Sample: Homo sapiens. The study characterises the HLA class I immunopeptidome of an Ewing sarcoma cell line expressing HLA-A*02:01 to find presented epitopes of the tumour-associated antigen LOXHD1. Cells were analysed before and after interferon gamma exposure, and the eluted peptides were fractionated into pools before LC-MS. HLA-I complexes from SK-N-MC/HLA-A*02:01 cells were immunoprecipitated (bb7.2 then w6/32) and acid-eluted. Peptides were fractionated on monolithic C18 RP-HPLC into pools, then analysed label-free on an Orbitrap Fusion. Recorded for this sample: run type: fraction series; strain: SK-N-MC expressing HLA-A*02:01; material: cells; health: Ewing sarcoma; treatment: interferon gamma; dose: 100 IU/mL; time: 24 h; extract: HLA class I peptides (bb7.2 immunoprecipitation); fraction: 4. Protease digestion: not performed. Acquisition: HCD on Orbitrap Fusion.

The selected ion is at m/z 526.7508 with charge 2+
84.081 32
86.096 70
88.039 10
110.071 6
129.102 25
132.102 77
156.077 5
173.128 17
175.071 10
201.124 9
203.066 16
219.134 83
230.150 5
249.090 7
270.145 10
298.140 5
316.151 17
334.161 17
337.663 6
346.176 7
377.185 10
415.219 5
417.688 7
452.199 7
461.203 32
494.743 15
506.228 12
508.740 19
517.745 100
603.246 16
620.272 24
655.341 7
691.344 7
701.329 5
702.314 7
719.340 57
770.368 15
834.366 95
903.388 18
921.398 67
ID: KTM[+15.9949]ENVDSL
Match confidence: 99%
Modified residues: oxidation on M3
Molecular formula: C42H73N11O18S
Monoisotopic mass: 1051.4856 Da
Intensity explained: 88%
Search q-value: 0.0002
Protein match: Paired amphipathic helix protein Sin3a (SIN3A, Q96ST3)
Residues: 1154-1162
Measured neutral mass: 1051.487 Da
Residues the ladder does not order: K1-T2
What each peak is: 84.081 -> imm K-NH3; 86.096 -> imm L/I; 88.039 -> imm D; 132.102 -> y1; 175.071 -> internal DS-CO; 201.124 -> y2-H2O; 203.066 -> internal DS; 219.134 -> y2; 230.150 -> b2; 249.090 -> internal TM[+15.9949]; 316.151 -> y3-H2O; 334.161 -> y3; 377.185 -> b3; 415.219 -> y4-H2O; 417.688 -> b7²⁺; 452.199 -> b8-H2O²⁺; 461.203 -> b8²⁺; 506.228 -> b4; 517.745 -> prec-H2O²⁺; 603.246 -> b5-NH3; 620.272 -> b5; 655.341 -> b6-CH4SO; 691.344 -> a6; 701.329 -> b6-H2O; 702.314 -> b6-NH3; 719.340 -> b6; 770.368 -> b7-CH4SO; 834.366 -> b7; 903.388 -> b8-H2O; 921.398 -> b8